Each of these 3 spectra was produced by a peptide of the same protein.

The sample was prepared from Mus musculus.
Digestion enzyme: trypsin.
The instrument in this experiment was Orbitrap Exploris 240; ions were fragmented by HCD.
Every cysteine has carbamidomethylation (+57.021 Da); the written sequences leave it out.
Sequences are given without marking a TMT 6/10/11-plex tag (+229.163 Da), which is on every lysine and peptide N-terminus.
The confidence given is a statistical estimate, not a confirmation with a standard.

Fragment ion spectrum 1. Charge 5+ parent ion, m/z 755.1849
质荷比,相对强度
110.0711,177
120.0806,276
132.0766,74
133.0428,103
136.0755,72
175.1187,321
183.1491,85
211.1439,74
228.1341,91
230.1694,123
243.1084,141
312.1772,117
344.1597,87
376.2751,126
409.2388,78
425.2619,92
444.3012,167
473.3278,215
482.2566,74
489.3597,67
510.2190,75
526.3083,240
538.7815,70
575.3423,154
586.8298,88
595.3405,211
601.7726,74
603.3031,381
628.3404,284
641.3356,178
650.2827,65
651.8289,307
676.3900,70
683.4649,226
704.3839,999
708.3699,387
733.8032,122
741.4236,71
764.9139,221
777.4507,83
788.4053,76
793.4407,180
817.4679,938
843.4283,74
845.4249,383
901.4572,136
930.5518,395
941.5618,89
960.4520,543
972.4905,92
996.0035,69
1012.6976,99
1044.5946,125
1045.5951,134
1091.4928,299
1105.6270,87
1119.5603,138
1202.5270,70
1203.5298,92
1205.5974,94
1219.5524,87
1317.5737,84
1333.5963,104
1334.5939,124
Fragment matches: 175.1187 y(1) +R, 628.3404 y(5), 741.4236 y(6) +L, 901.4572 y(7) +C, 972.4905 y(8) +A, 1119.5603 y(9) +F, 843.4283 y(14)^2, 482.2566 b(2) +DH, 595.3405 b(3) +L, 793.4407 b(5) +PT, 538.7815 b(8)^2 +PGE, 1205.5974 b(9) +E, 603.3031 b(9)^2, 651.8289 b(10)^2 +P, 708.3699 b(11)^2 +L, 764.9139 b(12)^2 +I, 510.2190 int PGEEP, 110.0711 Imm-H, 120.0806 Imm-F, 133.0428 Imm-C(cam), 230.1694 whole tag
Candidate sequences:
1. DHLPTPGEEPLILMCGPPPMIQFACLPNLER (0.99)

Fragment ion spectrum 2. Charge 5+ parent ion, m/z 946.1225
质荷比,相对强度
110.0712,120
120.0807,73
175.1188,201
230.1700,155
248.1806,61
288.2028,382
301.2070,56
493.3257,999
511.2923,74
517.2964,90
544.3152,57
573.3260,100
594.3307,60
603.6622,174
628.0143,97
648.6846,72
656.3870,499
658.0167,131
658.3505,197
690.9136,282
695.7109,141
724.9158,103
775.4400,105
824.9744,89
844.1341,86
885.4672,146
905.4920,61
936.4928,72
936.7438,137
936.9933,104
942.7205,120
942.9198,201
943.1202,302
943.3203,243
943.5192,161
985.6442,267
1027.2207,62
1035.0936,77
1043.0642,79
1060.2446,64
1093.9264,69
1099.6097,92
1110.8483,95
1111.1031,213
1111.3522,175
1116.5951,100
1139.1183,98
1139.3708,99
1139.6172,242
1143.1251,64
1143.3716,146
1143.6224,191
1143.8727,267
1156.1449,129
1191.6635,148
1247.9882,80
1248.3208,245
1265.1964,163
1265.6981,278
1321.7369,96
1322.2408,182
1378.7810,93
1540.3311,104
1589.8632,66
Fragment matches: 175.1188 y(1) +R, 288.2028 y(2) +L, 885.4672 y(7), 690.9136 y(11)^2, 1035.0936 y(15)^2, 1156.1449 y(17)^2 +NQ, 1191.6635 y(18)^2 +A, 1265.1964 y(19)^2 +F, 1321.7369 y(20)^2 +L, 1247.9882 y(29)^3, 301.2070 b(1) +A, 985.6442 b(5), 493.3257 b(5)^2, 656.3870 b(8)^2 +PND, 724.9158 b(9)^2 +H, 775.4400 b(10)^2 +T, 517.2964 b(10)^3, 824.9744 b(11)^2 +V, 603.6622 b(12)^3 +C, 658.0167 b(13)^3 +Y, 1043.0642 b(14)^2 +L, 695.7109 b(14)^3, 1099.6097 b(15)^2 +L, 942.7205 precursor-NH3^5, 110.0712 Imm-H, 120.0807 Imm-F, 230.1700 whole tag, 658.3505 b(13)^3 isotope, 942.9198 precursor-NH3^5 isotope, 943.1202 precursor-NH3^5 2nd isotope, 943.3203 precursor-NH3^5 3rd isotope, 1248.3208 y(29)^3 isotope, 1265.6981 y(19)^2 isotope, 1322.2408 y(20)^2 isotope
Candidate sequences:
1. AVLKDPNDHTVCYLLFANQSEKDILLRPELEELR (0.99)

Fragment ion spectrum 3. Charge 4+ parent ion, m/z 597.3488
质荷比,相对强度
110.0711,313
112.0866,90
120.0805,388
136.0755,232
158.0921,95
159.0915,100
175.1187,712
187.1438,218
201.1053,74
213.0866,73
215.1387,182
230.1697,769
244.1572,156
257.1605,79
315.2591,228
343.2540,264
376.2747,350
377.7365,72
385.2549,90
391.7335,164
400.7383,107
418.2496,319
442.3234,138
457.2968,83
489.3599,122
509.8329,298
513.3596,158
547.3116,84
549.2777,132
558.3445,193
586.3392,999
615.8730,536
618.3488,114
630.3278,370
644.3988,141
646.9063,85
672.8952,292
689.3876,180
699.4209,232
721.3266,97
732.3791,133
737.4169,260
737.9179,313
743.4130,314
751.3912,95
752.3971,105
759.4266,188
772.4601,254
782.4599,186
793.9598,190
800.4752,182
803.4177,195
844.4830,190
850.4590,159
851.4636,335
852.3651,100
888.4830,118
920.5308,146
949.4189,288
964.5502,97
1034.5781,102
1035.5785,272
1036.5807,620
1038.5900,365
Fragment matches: 175.1187 y(1) +R, 385.2549 y(3) +PL, 509.8329 y(6)^2 +IKY, 615.8730 y(8)^2 +PD, 672.8952 y(9)^2 +N, 737.4169 y(10)^2 +E, 793.9598 y(11)^2 +L, 844.4830 y(12)^2 +T, 418.2496 b(2) +ST, 586.3392 b(4) +PA, 699.4209 b(5) +I, 800.4752 b(6) +T, 158.0921 y(1)-NH3, 558.3445 y(7)-H2O^2, 782.4599 b(6)-H2O, 112.0866 Imm-R-NH3, 136.0755 Imm-Y, 230.1697 whole tag, 737.9179 y(10)^2 isotope
Candidate sequences:
1. STPAITLENPDIKYPLR (0.99)

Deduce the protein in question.
NADH-cytochrome b5 reductase 3 (Cyb5r3, Q9DCN2).

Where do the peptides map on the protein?
STPAITLENPDIKYPLR (30-46), AVLKDPNDHTVCYLLFANQSEKDILLRPELEELR (193-226), DHLPTPGEEPLILMCGPPPMIQFACLPNLER (260-290).

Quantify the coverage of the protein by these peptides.
Together they cover 82 out of 301 residues (27%).